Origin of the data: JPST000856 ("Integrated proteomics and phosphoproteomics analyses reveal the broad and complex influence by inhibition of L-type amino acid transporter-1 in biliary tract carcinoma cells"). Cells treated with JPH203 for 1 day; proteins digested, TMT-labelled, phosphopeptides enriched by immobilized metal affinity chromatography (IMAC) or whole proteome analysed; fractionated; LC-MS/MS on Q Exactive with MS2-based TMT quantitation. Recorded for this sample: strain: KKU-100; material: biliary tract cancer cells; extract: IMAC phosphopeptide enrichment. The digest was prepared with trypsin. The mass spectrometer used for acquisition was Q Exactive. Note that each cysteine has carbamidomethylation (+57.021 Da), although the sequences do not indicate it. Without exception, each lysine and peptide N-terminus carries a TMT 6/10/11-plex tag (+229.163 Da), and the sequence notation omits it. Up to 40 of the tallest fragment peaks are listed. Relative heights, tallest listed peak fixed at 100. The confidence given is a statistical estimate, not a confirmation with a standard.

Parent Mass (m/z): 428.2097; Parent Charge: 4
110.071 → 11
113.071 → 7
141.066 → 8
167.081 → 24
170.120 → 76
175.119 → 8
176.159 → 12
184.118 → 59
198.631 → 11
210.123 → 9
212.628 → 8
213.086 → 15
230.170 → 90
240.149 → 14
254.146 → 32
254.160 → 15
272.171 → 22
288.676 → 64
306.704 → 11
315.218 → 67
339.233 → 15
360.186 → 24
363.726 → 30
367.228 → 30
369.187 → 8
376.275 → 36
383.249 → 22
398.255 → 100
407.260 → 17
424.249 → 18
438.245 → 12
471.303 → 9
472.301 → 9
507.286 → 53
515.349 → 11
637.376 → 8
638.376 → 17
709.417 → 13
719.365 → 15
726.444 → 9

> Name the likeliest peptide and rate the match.
HGT(ph)PDPS(ph)PRK
Estimated probability: 0.99

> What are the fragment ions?
110.071: immonium H, 184.118: b1++, 212.628: b2++, 213.086: internal-PD, 230.170: whole tag, 254.146: b3-H3PO4++, 254.160: internal-PR, 306.704: y3-NH3++, 315.218: y3++, 339.233: a1, 360.186: b5-H3PO4++, 367.228: b1, 369.187: y7+++, 376.275: y1, 398.255: y5-H3PO4++, 424.249: b2, 507.286: b3-H3PO4, 515.349: y2-NH3, 719.365: b5-H3PO4

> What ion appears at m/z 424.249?
That's b2 at m/z 424.249, in other words the first 2 residues (HG), charge 1+.